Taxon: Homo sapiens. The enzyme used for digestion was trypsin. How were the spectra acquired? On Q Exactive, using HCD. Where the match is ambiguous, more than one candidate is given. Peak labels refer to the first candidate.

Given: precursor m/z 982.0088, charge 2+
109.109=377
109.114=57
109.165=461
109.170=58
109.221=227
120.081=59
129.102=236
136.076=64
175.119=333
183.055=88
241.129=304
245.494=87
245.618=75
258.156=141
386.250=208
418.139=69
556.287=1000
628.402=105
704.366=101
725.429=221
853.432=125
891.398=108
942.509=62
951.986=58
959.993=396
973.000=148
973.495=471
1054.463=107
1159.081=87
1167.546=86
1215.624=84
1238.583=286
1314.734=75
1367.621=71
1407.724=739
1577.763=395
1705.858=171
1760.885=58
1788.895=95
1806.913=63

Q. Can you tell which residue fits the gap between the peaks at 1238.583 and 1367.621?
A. Observed difference: 129.038. Matching residue: glutamate (E). Residue mass: 129.043.

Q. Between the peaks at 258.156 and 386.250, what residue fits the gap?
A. It works out to 128.094, which fits lysine (K) (residue mass 128.095).

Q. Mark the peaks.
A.
* 120.08 = imm. F
* 136.08 = imm. Y
* 175.12 = y1
* 241.13 = b2-NH3
* 258.16 = b2
* 386.25 = b3
* 556.29 = y4
* 704.37 = b12^2
* 725.43 = b6
* 853.43 = y14^2
* 891.40 = y7
* 973.00 = parent-H2O^2
* 973.50 = parent-NH3^2
* 1054.46 = y8
* 1167.55 = y9
* 1238.58 = y10
* 1367.62 = y11
* 1407.72 = b12
* 1577.76 = y13
* 1705.86 = y14
* 1788.90 = b15

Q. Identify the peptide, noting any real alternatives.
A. TRKPLEALYGYDYFAR - high, 99%

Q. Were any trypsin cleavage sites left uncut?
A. After R2; 1 in total.

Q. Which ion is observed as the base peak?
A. The signal at m/z 556.287 is annotated y4: the last 4 residues (YFAR), charge 1+.

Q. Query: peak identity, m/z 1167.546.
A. At m/z 1167.546 the ion is y9, which denotes the last 9 residues (LYGYDYFAR), charge 1+.